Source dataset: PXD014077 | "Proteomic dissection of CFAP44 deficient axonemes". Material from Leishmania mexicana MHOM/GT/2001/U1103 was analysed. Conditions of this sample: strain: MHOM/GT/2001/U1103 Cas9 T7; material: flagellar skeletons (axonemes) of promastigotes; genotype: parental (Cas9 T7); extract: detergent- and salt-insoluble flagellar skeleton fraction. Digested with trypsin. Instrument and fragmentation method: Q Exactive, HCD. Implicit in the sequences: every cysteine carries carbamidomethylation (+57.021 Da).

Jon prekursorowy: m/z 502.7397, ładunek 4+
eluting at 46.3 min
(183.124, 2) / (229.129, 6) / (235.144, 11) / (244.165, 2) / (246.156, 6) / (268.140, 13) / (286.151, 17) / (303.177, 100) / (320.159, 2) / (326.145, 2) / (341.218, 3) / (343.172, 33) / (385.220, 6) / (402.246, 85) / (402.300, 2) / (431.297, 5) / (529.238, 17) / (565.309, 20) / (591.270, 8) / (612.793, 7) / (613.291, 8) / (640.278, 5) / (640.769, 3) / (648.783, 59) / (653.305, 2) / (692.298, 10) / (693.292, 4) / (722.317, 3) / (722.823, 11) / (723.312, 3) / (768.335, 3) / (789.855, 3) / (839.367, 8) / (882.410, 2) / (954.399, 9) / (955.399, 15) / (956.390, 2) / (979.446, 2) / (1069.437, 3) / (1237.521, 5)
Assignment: RADGEYFRADDFYVGAR
Probability correct: 99%
Other possibilities: none
Chemical formula: C89H126N26O28
Explained intensity: 75%
Backbone bonds with an ion: 10 of 16
From protein: DM10 domain-containing protein (LMXM_27_0870, E9AYY9)
Position in protein: 479-495
Organism: Leishmania mexicana
Observed mass: 2006.930 Da
Order taken from the database: R1-D3, G4-E5, R8-D10, A16-R17
Peak labels:
* 246.16 = y2
* 303.18 = y3
* 402.25 = y4
* 565.31 = y5
* 343.17 = b3
* 529.24 = b5
* 692.30 = b6
* 839.37 = b7
* 591.27 = b10^2
* 648.78 = b11^2
* 722.32 = b12^2
* 229.13 = y2-17
* 286.15 = y3-17
* 385.22 = y4-17
* 326.15 = b3-17
* 320.16 = internal YVG